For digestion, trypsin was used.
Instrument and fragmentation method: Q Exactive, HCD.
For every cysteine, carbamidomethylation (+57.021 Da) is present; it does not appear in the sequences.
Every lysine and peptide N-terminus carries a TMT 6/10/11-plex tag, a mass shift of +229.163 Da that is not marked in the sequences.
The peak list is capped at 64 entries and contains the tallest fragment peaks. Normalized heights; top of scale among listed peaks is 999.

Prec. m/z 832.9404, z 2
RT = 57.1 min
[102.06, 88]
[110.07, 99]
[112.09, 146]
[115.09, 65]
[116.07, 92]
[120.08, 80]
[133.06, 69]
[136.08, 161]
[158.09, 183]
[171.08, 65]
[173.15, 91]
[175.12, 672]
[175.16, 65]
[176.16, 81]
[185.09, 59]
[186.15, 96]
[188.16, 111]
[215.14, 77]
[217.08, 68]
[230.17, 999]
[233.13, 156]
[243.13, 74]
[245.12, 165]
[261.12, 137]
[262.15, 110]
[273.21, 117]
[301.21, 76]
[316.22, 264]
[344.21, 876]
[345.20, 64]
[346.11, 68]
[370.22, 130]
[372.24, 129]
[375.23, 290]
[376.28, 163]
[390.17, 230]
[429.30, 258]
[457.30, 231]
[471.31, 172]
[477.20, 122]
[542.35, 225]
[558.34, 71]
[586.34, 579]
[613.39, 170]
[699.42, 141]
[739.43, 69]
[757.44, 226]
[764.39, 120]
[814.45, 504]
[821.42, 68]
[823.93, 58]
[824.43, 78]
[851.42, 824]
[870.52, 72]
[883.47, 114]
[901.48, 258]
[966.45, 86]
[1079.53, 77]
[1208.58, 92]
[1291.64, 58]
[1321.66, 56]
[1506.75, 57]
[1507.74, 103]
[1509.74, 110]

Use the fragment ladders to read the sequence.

With a charge of 2+, the precursor at m/z 832.9404 amounts to 1663.866 Da as a neutral molecule.

y ions in order from the C-terminus, measured from water plus a proton (19.018):
y1 175.12: +156.10 = R
y2 262.15: +87.03 = S
y3 375.23: +113.08 = L/I
y? 764.39: +389.16 = residues left unassigned
y? 851.42: +87.03 = S
y? 966.45: +115.03 = D
y? 1079.53: +113.08 = L/I
y? 1208.58: +129.05 = E
y? 1321.66: +113.08 = L/I
Subtracting the last y ion from MH+: 343.21 = N with the terminal +229.16

Starting from a proton (1.007), the b series reads from the N-terminus:
b1 344.21: +343.20 = N with the terminal +229.16
b2 457.30: +113.09 = L/I
b3 586.34: +129.04 = E
b4 699.42: +113.08 = L/I
b5 814.45: +115.03 = D
b6 901.48: +87.03 = S

Sequence with mass gaps: NLELDS(389.16 Da)LSR. Mass does not tell L from I, so L stands for either.

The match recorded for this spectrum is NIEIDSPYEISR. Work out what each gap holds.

PYE weighs 389.159, for the gap of 389.16.
Its calculated mass is 1663.862 Da, and the precursor gives 1663.866.

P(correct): 99%
Explained peaks: 102.06: Imm-E | 112.09: Imm-R-NH3 | 136.08: Imm-Y | 158.09: y1-NH3 | 175.12: y1 | 185.09: int. SP | 215.14: int. IE-CO | 230.17: tag ion | 233.13: int. PY-CO | 243.13: int. IE | 245.12: y2-NH3 | 261.12: int. PY | 262.15: y2 | 316.22: a1 | 344.21: b1 | 375.23: y3 | 390.17: int. PYE | 429.30: a2 | 457.30: b2 | 477.20: int. SPYE | 558.34: a3 | 586.34: b3 | 699.42: b4 | 764.39: y6 | 814.45: b5 | 823.93: prec-H2O^2+ | 824.43: prec-NH3^2+ | 851.42: y7 | 883.47: b6-H2O | 901.48: b6 | 966.45: y8 | 1079.53: y9 | 1208.58: y10 | 1321.66: y11